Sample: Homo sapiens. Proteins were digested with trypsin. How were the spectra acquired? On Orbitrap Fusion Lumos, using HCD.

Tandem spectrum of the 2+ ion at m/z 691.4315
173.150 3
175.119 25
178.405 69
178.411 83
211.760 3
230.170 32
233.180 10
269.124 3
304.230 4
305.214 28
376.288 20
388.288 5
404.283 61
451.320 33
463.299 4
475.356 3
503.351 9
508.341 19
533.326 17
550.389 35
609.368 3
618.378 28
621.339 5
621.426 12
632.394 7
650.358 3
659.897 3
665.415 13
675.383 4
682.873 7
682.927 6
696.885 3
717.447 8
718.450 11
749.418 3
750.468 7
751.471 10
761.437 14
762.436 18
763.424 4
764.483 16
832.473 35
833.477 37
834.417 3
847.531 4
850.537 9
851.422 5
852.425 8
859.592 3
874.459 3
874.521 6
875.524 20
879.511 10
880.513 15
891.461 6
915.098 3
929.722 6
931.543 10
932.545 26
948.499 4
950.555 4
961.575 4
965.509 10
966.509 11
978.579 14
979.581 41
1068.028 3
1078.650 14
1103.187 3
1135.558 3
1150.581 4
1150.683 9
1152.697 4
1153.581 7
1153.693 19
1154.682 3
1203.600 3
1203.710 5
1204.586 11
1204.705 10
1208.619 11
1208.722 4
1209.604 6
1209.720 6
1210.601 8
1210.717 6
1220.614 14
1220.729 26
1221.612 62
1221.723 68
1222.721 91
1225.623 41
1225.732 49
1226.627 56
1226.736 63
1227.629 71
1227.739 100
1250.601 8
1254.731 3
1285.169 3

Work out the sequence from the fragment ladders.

With a charge of 2+, the precursor at m/z 691.4315 amounts to 1380.848 Da as a neutral molecule.

The y-ion series, read from the C-terminus, with a start of 19.018 (water plus a proton):
y1 451.320: +432.302 = K(+304.21)
y2 550.389: +99.069 = V
y3 665.415: +115.026 = D
y4 764.483: +99.068 = V
y5 879.511: +115.028 = D
y6 978.579: +99.068 = V
Step from the final y ion to the whole peptide (MH+): 403.28 = V with the terminal +304.21

Beginning at a proton (1.007), read the b ions from the N-terminus:
b1 404.283: +403.276 = V with the terminal +304.21
b2 503.351: +99.068 = V
b3 618.378: +115.027 = D
b4 717.447: +99.069 = V
b5 832.473: +115.026 = D
b6 931.543: +99.070 = V
MH+ less water exceeds the last b ion by 432.30, corresponding to K(+304.21)

The peptide [TMTpro]-VVDVDVK[TMTpro] is the match, with a theoretical mass of 1380.847 Da.

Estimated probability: 0.98
Labelled peaks:
* 404.283 = b1
* 833.477 = b5 M+1
* 550.389 = y2
* 832.473 = b5
* 451.320 = y1
* 305.214 = tag ion
* 618.378 = b3
* 376.288 = a1
* 764.483 = y4
* 978.579 = y6
* 665.415 = y3
* 931.543 = b6
* 879.511 = y5
* 503.351 = b2
* 717.447 = b4
* 475.356 = a2